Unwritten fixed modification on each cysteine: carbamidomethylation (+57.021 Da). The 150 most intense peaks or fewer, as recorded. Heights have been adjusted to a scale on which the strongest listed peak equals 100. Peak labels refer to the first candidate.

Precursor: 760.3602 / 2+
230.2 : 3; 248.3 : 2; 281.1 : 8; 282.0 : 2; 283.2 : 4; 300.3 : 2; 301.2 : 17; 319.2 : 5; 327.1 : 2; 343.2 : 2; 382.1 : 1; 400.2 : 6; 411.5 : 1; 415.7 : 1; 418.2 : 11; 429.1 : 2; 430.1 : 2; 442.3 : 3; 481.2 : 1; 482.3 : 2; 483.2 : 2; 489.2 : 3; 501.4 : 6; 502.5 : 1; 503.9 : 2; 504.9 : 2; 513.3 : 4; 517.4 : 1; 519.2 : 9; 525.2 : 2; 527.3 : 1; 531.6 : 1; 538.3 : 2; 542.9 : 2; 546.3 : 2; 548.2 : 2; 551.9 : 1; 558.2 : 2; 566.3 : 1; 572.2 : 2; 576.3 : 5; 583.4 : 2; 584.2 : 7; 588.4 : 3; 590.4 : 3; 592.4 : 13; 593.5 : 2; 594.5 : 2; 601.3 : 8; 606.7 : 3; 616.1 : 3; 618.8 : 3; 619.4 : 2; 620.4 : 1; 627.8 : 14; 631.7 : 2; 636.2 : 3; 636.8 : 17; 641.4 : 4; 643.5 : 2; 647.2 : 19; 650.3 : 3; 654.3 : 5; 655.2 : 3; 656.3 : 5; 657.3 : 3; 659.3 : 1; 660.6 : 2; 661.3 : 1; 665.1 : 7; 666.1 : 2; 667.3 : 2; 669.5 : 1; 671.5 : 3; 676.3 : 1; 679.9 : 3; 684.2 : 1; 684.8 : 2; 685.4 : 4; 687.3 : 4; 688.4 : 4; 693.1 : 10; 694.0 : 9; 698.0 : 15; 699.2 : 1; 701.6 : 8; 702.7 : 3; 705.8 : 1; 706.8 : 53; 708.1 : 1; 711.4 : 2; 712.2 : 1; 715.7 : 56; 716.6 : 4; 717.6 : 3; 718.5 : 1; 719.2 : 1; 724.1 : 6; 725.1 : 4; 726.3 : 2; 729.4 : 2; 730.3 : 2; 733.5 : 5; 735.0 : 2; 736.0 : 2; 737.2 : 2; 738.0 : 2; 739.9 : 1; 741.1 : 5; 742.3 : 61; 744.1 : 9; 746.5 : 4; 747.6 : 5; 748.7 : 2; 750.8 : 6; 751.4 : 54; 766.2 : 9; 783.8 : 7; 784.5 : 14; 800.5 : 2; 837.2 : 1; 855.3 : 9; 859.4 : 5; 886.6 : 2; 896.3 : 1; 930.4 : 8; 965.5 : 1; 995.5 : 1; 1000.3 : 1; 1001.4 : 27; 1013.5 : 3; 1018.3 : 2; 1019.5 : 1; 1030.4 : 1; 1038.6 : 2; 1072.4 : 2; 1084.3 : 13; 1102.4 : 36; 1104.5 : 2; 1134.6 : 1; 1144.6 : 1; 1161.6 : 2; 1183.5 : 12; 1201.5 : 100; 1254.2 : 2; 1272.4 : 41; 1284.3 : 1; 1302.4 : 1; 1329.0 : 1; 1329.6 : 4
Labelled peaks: 319.2: y4, 519.2: y6 +TV, 744.1: b7, 859.4: b8 +D, 930.4: b9 +A, 1001.4: b10 +A, 1201.5: b12 +TV, 1272.4: b13 +A, 636.8: b13^2+, 1329.6: b14 +G, 715.7: b15^2+ +T, 301.2: y4-H2O, 1183.5: b12-H2O, 592.4: b12-H2O^2+, 627.8: b13-H2O^2+, 706.8: b15-H2O^2+, 418.2: b4 or y5, 1084.3: b11-H2O or y12-H2O, 1102.4: y12 or b11, 751.4: precursor-H2O^2+
Interpretation: DSSKPTQDAATVAGTA [99%]
Chemical formula: C61H102N18O27 | Error: -6.8 ppm | Bond coverage: 8 of 15 | Protein: Expressed protein (LOC_Os03g17490, Q8H8U3) | Protein positions: 162-177 | Residues the ladder does not order: D1-Q7, T11-V12

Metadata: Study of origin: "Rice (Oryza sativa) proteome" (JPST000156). Biological source: Oryza sativa. Sample details: material: undifferentiated cultured cells; extract: tryptic digest; fraction: IEF fraction 1. Enzyme used for proteolysis: trypsin. Measurements were performed with LTQ Orbitrap as the instrument. Expect fragment mass errors of up to 0.5 m/z.